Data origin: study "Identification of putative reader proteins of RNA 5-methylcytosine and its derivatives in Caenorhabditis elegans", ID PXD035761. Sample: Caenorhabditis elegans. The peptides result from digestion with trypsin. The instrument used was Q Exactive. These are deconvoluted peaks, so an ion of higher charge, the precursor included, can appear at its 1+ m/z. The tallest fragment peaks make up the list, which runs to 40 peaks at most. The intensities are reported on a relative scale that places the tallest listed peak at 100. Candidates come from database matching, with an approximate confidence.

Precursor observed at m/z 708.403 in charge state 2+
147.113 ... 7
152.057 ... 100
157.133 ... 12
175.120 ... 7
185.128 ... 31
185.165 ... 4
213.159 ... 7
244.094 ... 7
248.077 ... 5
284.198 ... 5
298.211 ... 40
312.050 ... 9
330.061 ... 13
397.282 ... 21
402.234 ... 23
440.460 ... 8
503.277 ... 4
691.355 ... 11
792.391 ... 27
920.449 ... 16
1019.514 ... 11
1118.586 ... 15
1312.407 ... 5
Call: AIIVVQTGMTPSAK
Assignment confidence: firm, 99%
Formula: C62H110N16O19S; Calculated mass: 1414.7854 Da; Source protein: DNA-directed RNA polymerases I, II, and III subunit RPABC1 (rpb-5, Q9N5K2); Location: 103-116; Observed mass: 1414.791 Da; Residues whose order the peaks leave open: A1-I2, T7-M9, P11-A13
Identified fragments: 147.113 = y1, 157.133 = a2, 185.128 = b2, 185.165 = int(IV-CO), 213.159 = int(IV), 298.211 = b3, 397.282 = b4, 402.234 = y4, 503.277 = y5, 792.391 = y8, 920.449 = y9, 1019.514 = y10, 1118.586 = y11